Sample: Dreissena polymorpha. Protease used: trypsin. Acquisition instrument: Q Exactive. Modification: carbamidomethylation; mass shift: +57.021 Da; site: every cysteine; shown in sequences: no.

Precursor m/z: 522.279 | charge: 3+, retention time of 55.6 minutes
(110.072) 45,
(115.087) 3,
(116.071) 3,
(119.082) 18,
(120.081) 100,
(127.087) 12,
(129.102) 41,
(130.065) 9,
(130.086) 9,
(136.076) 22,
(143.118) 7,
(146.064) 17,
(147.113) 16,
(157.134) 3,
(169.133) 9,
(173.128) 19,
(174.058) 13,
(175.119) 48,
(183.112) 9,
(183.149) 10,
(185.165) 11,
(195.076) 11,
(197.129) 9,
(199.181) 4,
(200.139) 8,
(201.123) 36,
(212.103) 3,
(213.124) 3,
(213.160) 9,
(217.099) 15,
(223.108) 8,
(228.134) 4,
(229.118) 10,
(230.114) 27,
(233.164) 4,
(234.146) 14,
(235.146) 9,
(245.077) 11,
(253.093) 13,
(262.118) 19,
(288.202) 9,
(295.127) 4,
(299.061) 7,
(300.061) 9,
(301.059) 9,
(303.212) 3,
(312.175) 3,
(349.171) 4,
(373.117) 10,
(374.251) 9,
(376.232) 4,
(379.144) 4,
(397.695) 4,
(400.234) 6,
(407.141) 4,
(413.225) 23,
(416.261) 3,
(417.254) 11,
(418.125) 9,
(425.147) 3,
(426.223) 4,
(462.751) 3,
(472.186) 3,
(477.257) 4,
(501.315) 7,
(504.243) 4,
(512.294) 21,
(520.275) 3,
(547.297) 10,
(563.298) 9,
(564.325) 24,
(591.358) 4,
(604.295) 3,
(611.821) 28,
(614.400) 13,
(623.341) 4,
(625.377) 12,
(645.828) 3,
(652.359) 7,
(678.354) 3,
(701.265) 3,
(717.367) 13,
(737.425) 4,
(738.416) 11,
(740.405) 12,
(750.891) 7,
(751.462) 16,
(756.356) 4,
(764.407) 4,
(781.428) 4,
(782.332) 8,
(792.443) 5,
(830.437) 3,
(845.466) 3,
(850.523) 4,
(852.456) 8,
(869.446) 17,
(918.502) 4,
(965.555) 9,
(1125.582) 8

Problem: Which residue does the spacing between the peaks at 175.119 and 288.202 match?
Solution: The observed gap, 113.083, agrees with the residue mass of leucine or isoleucine (L/I), 113.084.

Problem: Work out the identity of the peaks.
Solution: 175.119 (y1 +R); 288.202 (y2 +L); 501.315 (y4 +VN); 614.400 (y5 +L); 751.462 (y6 +H); 376.232 (y6++); 850.523 (y7 +V); 965.555 (y8 +D); 1125.582 (y9 +C); 563.298 (y9++); 611.821 (y10++ +P); 230.114 (b2 +TQ); 417.254 (y7-NH3++); 212.103 (b2-H2O); 373.117 (internal PCD); 472.186 (internal PCDV); 110.072 (H immonium)

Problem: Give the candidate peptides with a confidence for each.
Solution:
- TQLPCDVHLVNLR 99%